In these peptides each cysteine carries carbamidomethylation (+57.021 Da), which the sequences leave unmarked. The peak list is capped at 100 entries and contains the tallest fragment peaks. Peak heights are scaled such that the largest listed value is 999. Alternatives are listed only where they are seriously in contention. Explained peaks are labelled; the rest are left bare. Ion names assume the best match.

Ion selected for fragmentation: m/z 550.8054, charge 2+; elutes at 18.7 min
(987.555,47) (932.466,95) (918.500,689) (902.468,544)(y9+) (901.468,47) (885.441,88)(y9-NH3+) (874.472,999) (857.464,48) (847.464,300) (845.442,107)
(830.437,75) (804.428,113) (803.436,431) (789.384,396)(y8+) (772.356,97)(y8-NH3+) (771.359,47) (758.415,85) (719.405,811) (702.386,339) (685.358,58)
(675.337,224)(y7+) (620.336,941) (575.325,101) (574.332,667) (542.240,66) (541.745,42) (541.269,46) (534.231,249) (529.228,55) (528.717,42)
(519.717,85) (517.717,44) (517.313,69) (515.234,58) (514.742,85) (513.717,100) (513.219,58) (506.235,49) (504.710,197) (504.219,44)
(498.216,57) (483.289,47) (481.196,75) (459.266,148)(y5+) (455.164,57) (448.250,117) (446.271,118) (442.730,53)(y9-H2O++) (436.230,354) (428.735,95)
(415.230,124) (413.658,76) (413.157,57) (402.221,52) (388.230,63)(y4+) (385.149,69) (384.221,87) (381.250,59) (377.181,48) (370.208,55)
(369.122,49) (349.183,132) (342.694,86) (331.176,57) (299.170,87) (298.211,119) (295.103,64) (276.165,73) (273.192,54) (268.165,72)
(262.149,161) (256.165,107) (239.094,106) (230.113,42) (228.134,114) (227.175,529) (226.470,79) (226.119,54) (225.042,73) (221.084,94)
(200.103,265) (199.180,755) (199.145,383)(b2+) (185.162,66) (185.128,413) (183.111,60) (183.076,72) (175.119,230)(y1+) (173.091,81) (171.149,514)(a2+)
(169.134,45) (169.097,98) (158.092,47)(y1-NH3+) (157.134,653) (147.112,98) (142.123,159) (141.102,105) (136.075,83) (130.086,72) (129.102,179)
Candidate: VVLNTDAAAAR (99%)
PTMs: none | Chemical formula: C46H81N15O16 | Calculated mass: 1099.5986 Da | Matched intensity: 16% | Bond coverage: 6 of 10 | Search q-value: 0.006 | Neutral mass: 1099.596 Da

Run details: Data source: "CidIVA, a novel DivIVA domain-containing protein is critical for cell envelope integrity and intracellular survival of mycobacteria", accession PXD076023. The study examines the function of DivIVA-domain proteins of Mycobacterium smegmatis, here the interaction partners of Msm5083 in lipid biogenesis. Anti-FLAG immunoprecipitates from a strain expressing 3XFLAG-tagged Msm5083 and from a control strain carrying the empty 3XFLAG vector, both grown 12 h, were compared in four biological replicates each. Sample details: organism: Mycobacterium smegmatis; material: cell lysate immunoprecipitate; treatment: anti-FLAG pull-down; time: 12 h growth. The peptides result from digestion with trypsin. Instrument: orbitrap, HCD.